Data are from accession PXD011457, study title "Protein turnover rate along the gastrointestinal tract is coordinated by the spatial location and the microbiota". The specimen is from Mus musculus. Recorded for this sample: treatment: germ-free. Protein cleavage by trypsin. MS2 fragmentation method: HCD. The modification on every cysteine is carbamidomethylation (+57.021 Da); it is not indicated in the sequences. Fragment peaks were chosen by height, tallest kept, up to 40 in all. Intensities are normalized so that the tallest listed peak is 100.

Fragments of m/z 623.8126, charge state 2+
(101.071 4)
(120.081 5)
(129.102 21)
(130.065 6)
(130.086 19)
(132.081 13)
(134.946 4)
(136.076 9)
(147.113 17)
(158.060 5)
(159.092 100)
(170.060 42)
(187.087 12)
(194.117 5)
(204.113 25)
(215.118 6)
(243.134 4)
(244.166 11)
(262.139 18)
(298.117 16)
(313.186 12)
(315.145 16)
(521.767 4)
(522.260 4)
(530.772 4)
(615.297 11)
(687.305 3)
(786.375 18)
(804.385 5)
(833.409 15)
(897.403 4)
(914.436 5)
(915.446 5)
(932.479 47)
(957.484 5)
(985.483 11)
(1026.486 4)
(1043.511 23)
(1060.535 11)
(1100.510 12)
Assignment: WQVSREAQDK
Certainty: very high
Mods: none
Explained intensity: 65%
Cleavages seen: 5 of 9
Observed mass: 1245.611 Da
Order not shown by the fragments: S4-Q8
Annotated peaks: 147.113 is y1 | 262.139 is y2 | 833.409 is y7 | 932.479 is y8 | 1060.535 is y9 | 530.772 is y9^2 | 315.145 is b2 | 985.483 is b8 | 1100.510 is b9 | 129.102 is y1-H2O | 130.086 is y1-NH3 | 915.446 is y8-NH3 | 1043.511 is y9-NH3 | 521.767 is y9-H2O^2 | 522.260 is y9-NH3^2 | 298.117 is b2-NH3 | 957.484 is a8 | 615.297 is precursor-NH3^2 | 101.071 is imm Q | 159.092 is imm W